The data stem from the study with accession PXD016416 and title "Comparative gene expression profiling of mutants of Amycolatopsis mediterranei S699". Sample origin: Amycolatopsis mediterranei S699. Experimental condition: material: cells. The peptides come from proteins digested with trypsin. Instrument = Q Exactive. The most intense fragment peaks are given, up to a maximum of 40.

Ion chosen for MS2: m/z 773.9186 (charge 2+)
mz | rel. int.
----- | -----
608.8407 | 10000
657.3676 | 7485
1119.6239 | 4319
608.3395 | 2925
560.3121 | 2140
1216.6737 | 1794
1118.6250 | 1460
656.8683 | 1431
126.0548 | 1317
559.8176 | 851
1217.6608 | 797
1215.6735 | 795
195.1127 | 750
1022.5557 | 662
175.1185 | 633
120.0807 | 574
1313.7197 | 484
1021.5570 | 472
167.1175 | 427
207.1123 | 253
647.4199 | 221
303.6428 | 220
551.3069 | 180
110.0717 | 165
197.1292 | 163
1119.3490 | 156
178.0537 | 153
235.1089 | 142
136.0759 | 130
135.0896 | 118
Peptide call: FSPPPGSTEIFLVR
ID confidence: 90%
Alternatives: none found
Mods: none | Theoretical neutral mass: 1545.8191 Da | Mass error: +2.3 ppm | Protein match: Phosphoglycerate mutase (RAM_31260, A0A9R0P1P7) | Protein positions: 15-28 | Protein's organism: Amycolatopsis mediterranei | Measured neutral mass: 1545.823 Da | Order not shown by the fragments: F1-S2, G6-E9, I10-V13
Peak assignments:
- 175.12: y1
- 647.42: y5
- 1021.56: y9
- 1118.63: y10
- 559.82: y10^2+
- 1215.67: y11
- 608.34: y11^2+
- 656.87: y12^2+
- 235.11: b2
- 551.31: y10-NH3^2+
- 207.11: a2
- 120.08: imm F